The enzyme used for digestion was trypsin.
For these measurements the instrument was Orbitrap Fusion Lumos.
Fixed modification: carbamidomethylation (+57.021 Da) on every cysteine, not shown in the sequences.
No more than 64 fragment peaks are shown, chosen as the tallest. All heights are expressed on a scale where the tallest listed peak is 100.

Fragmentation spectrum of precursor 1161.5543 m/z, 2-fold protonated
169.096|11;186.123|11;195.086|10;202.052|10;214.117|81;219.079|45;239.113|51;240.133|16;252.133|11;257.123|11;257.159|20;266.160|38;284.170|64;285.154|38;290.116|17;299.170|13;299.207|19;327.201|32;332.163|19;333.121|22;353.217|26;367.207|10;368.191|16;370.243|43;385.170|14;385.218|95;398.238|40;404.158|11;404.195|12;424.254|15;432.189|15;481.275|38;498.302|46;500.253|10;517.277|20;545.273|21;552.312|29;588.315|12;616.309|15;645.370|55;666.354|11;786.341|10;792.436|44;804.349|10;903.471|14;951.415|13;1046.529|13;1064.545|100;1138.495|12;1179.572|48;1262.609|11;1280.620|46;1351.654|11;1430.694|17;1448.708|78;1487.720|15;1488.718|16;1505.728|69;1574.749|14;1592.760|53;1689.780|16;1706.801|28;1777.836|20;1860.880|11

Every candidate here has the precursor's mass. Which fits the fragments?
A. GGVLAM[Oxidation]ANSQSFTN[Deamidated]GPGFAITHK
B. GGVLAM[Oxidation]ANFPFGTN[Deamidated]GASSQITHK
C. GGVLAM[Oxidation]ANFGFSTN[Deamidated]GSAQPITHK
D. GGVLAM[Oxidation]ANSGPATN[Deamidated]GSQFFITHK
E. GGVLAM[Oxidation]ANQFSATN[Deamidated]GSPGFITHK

D; GGVLAM[Oxidation]ANSGPATN[Deamidated]GSQFFITHK.

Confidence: 99%
What each peak is:
int PA	169.096
a3	186.123
b3	214.117
int AM[Oxidation]	219.079
int TH	239.113
y2-H2O	266.160
y2	284.170
int AM[Oxidation]A	290.116
a4	299.207
b4	327.201
int LAM[Oxidation]	332.163
int M[Oxidation]AN	333.121
y3-H2O	367.207
y3-NH3	368.191
a5	370.243
int PATN[Deamidated]	385.170
y3	385.218
b5	398.238
int AM[Oxidation]AN	404.158
y4-NH3	481.275
y4	498.302
a6	517.277
b6	545.273
b7-CH4SO	552.312
a7	588.315
b7	616.309
y5	645.370
b8-CH4SO	666.354
y6	792.436
y7-NH3	903.471
y9-H2O	1046.529
y9	1064.545
y10	1179.572
y11-H2O	1262.609
y11	1280.620
y12	1351.654
y13-H2O	1430.694
y13	1448.708
y14-H2O	1487.720
y14-H2O iso1	1488.718
y14	1505.728
y15-H2O	1574.749
y15	1592.760
y16-NH3	1689.780
y16	1706.801
y17	1777.836
y18-CH4SO	1860.880